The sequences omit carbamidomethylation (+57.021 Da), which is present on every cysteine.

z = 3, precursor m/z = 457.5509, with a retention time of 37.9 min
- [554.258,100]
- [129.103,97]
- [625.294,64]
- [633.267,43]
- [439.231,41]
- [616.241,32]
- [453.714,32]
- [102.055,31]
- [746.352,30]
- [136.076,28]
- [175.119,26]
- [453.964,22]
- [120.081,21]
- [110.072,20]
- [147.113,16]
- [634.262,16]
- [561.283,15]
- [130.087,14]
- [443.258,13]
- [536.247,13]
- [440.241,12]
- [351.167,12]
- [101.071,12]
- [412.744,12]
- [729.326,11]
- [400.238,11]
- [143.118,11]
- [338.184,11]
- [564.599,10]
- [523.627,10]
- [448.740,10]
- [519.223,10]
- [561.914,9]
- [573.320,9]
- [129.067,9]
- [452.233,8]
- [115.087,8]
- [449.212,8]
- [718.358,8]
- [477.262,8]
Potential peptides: {"KTCENLADTYR": "99%"}
Modifications: only the fixed ones | Elemental formula: C56H91N17O21S | Calculated mass: 1369.6296 Da | Error: +0.9 ppm | Bonds covered: 7 of 10 | Neutral mass: 1369.631 Da | Specificity: one end was not made by the enzyme | Residues whose order the peaks leave open: K1-E4
Marked peaks:
102.055	immonium E
136.076	immonium Y
175.119	y1
338.184	y2
439.231	y3
519.223	b4
536.247	y4-H2O
554.258	y4
616.241	b5-NH3
625.294	y5
633.267	b5
718.358	a6
729.326	b6-NH3
746.352	b6

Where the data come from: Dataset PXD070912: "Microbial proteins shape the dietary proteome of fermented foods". Experimental condition: material: tempeh; extract: SDS lysate, S-Trap tryptic peptides. Cleavage enzyme: trypsin. The mass spectrometer used was Orbitrap Exploris 480, with HCD as the fragmentation method.